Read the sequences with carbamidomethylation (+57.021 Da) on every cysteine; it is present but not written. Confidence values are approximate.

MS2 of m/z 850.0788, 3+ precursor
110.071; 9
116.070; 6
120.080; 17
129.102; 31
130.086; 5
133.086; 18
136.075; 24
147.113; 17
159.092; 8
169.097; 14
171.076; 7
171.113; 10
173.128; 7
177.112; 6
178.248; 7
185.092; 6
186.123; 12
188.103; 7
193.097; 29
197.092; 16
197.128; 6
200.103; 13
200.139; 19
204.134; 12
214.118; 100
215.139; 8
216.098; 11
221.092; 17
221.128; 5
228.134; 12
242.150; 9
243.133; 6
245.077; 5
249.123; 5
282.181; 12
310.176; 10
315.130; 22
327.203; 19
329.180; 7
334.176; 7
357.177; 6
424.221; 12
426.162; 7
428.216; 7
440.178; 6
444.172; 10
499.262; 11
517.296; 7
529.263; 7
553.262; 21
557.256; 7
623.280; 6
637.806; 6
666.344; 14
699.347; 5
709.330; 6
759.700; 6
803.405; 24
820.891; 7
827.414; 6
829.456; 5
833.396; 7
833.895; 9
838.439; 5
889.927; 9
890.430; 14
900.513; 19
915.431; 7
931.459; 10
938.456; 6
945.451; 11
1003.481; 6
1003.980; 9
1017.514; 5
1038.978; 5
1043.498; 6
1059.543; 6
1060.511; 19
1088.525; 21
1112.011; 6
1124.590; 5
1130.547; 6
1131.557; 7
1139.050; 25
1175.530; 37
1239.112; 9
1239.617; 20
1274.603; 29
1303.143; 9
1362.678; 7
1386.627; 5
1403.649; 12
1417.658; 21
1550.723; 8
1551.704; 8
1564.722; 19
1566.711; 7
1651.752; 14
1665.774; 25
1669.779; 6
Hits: {"VNIEDAQITFE[+14.0157]VDEQHIENYK": "90%"}
Modified residues: methylation on E11 | Formula: C112H170N28O40 | Calculated mass: 2547.2129 Da | Error: +0.7 ppm | Explained intensity: 55% | Bonds covered: 16 of 20 | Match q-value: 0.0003 | Neutral mass: 2547.215 Da | Residues whose order the peaks leave open: V1-N2, E4-Q7
Labelled peaks:
  110.07 immonium H
  120.08 immonium F
  129.10 y1-H2O
  130.09 y1-NH3
  136.08 immonium Y
  147.11 y1
  186.12 a2
  197.09 b2-NH3
  197.13 int IT-H2O
  200.10 int AQ
  200.14 int NI-CO
  214.12 b2
  215.14 int IT
  221.13 int TF-CO
  228.13 int NI
  242.15 int QI
  243.13 int IE
  245.08 int ED
  249.12 int TF
  310.18 y2
  315.13 int DAQ
  327.20 b3
  357.18 int NIE
  424.22 y3
  428.22 int DAQI
  444.17 int EDAQ
  553.26 y4
  637.81 y10^2+
  666.34 y5
  709.33 y11^2+
  803.41 y6
  833.40 y13^2+
  833.90 y13^2+ iso1
  889.93 y14^2+
  890.43 y14^2+ iso1
  931.46 y7
  945.45 y15-NH3^2+
  1060.51 y8
  1131.56 b10
  1175.53 y9
  1417.66 y11
  1564.72 y12
  1665.77 y13

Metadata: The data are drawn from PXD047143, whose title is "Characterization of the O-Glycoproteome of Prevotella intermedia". Sample: Prevotella intermedia ATCC 25611 = DSM 20706. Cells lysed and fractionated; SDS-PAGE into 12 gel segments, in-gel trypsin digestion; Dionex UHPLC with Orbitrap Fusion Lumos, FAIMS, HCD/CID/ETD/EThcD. Experimental condition: strain: ATCC 25611. Enzyme used for proteolysis: trypsin. Mass spectrometer: Orbitrap Fusion Lumos.